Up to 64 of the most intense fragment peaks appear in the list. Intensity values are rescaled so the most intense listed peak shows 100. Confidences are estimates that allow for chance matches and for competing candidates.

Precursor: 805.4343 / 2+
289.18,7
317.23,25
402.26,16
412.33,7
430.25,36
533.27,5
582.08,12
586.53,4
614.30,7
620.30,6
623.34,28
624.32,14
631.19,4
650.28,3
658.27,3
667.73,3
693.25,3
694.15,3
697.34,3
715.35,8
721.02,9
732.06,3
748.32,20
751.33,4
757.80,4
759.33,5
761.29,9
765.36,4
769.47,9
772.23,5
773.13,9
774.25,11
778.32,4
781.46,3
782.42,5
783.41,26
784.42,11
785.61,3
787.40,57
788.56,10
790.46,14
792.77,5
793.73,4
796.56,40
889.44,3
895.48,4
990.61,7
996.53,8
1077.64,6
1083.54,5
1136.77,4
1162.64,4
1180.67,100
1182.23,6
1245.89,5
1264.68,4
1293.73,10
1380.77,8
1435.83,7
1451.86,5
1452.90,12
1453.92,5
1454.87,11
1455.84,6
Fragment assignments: 533.27 = y4, 620.30 = y5, 895.48 = y8, 996.53 = y9, 1083.54 = y10, 1180.67 = y11, 1293.73 = y12, 317.23 = b1, 430.25 = b2, 614.30 = b4, 715.35 = b5, 889.44 = b7, 990.61 = b8, 1077.64 = b9, 1435.83 = b12, 790.46 = y7-H2O, 1162.64 = y11-H2O, 582.08 = y11-H2O 2+, 412.33 = b2-H2O, 697.34 = b5-H2O, 289.18 = a1, 402.26 = a2, 586.53 = a4, 796.56 = parent-H2O 2+
Plausible peptides:
  (tmt)-SLPSTSSTSSTK(ac)R | 0.99
Chemical formula: C63[13C]4H117N18[15N]O26; Calculated mass: 1608.8522 Da; Mass error: +1.2 ppm; Bond coverage: 9 of 12; Protein's organism: Homo sapiens; Order taken from the database: S10-K12

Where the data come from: Taxonomy: Homo sapiens. Cell lysates digested, acetyl-lysine peptides enriched with an antibody, TMT-10plex labelled with a pooled bridge channel, analysed by LC-MS/MS on an Orbitrap Fusion. Conditions of this sample: material: cells; health: high grade serous ovarian cancer; extract: acetyl-lysine peptide enrichment (acetylome); multiplexed conditions: cell line pairs (platinum-sensitive and resistant), carboplatin 8 h, 24 h or vehicle, plus bridge channel. Digestion of the proteins employed trypsin. The instrument was Orbitrap Fusion, and the fragmentation method was CID. Fragment m/z values are accurate only to about 0.5.